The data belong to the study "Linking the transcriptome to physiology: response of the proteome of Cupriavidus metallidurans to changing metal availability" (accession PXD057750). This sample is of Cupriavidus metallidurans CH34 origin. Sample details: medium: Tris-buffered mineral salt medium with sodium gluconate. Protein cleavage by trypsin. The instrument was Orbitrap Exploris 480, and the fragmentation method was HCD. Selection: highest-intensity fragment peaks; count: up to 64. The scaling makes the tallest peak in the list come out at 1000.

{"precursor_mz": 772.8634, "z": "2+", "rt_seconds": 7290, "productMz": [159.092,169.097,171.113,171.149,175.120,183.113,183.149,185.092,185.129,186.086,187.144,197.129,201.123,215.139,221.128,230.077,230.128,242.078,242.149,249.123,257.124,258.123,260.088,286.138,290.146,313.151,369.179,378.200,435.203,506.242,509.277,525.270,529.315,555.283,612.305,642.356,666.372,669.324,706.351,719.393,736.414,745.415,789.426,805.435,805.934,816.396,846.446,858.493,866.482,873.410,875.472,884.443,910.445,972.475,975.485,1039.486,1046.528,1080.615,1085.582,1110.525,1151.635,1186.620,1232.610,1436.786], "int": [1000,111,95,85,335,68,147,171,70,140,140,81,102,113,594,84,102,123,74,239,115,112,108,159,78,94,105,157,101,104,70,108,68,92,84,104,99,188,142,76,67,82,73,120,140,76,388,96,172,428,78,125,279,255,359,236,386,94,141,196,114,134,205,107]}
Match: TFWAEGFGM(+15.99)LVDR (prob. 99%)
Modified residues: oxidation on M9
Precursor neutral mass: 1543.712 Da
Stretches of unproven order: T1-F2, G6-F7, G8-V11
Peak assignments:
159.092 → Imm-W
175.120 → y1
221.128 → a2
249.123 → b2
290.146 → y2
435.203 → b3
506.242 → b4
642.356 → y6-CH4SO
706.351 → y6
789.426 → y7-CH4SO
846.446 → y8-CH4SO
910.445 → y8
975.485 → y9-CH4SO
1039.486 → y9
1046.528 → y10-CH4SO
1110.525 → y10
1232.610 → y11-CH4SO
Apparently also in the isolation window: GDSVTLVGFGSFSSGK/2 at m/z 772.88, with b3 260.088, y4 378.200, y5 525.270, y7 669.324, y9 873.410, y10 972.475